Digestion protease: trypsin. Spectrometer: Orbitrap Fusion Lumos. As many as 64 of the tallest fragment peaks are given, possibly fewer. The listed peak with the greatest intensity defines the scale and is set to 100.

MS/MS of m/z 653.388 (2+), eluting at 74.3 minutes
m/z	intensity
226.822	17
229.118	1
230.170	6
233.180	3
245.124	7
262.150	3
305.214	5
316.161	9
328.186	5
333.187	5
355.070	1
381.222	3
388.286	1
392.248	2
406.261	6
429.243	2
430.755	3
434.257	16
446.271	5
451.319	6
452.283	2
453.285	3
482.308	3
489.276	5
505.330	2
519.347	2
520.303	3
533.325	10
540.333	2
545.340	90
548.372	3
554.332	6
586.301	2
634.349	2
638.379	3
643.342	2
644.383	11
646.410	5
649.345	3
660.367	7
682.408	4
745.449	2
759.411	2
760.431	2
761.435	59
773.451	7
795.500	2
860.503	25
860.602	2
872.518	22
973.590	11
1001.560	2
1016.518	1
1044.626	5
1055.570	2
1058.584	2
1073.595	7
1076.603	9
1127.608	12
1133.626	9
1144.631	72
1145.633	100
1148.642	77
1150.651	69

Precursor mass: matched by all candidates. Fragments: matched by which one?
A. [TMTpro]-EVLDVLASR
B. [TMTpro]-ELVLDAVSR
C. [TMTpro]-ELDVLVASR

The answer is [TMTpro]-EVLDVLASR, option A. Ion matches (b and y): 14 for A, 6 for B and 8 for C.

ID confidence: 99%
Ions assigned: 245.124: y2-NH3 | 262.150: y2 | 305.214: whole tag | 316.161: y3-NH3 | 328.186: internal VLD | 333.187: y3 | 406.261: a1 | 429.243: y4-NH3 | 434.257: b1 | 446.271: y4 | 505.330: a2 | 533.325: b2 | 545.340: y5 | 643.342: y6-NH3 | 644.383: precursor-H2O++ | 646.410: b3 | 660.367: y6 | 761.435: b4 | 773.451: y7 | 860.503: b5 | 872.518: y8 | 973.590: b6 | 1044.626: b7